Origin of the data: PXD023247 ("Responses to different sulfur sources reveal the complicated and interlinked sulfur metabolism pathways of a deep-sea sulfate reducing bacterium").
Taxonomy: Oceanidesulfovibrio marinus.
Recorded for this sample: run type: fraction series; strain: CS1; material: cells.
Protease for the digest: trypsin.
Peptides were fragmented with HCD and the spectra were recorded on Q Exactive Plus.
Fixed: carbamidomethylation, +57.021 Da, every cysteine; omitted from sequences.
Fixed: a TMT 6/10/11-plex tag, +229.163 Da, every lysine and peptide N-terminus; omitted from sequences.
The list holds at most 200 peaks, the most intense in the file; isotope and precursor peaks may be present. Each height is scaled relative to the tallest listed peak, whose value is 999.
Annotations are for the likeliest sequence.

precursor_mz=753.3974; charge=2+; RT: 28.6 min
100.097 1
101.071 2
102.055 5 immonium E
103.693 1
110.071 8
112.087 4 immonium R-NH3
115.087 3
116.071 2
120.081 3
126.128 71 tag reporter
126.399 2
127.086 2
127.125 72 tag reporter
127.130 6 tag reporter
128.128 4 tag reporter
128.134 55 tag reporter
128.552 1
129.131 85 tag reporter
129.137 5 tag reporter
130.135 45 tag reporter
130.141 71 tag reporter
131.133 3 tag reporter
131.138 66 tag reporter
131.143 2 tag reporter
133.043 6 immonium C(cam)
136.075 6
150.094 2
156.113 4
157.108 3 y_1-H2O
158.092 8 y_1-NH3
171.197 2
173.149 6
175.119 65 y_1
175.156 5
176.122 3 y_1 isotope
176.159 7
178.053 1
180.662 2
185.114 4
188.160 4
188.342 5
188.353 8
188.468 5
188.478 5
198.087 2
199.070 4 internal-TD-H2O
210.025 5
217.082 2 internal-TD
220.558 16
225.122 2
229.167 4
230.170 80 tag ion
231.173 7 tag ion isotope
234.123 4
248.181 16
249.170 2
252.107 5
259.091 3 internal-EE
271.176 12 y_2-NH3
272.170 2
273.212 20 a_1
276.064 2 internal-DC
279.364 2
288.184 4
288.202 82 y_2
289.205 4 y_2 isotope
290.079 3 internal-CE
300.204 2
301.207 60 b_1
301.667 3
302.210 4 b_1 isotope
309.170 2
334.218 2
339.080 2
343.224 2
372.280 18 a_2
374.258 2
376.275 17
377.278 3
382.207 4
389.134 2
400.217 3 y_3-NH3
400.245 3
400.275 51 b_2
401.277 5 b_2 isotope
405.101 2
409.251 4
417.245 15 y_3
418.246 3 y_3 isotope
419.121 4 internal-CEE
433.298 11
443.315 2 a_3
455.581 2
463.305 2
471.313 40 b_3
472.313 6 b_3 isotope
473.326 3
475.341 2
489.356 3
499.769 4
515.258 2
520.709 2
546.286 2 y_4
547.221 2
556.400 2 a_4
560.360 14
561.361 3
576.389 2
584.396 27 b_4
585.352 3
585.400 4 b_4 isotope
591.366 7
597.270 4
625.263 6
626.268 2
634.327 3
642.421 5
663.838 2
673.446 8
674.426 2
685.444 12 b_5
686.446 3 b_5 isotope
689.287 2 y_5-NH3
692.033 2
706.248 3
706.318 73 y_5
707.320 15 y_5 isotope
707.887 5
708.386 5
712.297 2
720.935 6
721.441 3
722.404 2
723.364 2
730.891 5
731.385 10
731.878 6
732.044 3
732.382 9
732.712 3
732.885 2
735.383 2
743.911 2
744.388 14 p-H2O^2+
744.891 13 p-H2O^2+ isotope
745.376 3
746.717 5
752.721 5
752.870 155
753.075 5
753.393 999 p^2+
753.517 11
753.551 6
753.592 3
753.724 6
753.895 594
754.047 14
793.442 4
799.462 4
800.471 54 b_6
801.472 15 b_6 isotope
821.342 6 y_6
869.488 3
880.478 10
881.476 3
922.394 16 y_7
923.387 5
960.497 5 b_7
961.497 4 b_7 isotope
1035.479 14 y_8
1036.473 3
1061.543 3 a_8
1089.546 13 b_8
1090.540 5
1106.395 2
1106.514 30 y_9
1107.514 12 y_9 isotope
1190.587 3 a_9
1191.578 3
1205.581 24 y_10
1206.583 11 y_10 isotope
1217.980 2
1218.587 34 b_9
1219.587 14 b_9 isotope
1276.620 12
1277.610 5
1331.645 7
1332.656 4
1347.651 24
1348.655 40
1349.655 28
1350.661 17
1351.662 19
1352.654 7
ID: AVALTDCEEIR
Match confidence: confident, 99%
Chemical formula: C60[13C]4H109N16[15N]O22S
Monoisotopic mass: 1504.7758 Da
Error: +2.9 ppm
Cleavages seen: 10 of 10
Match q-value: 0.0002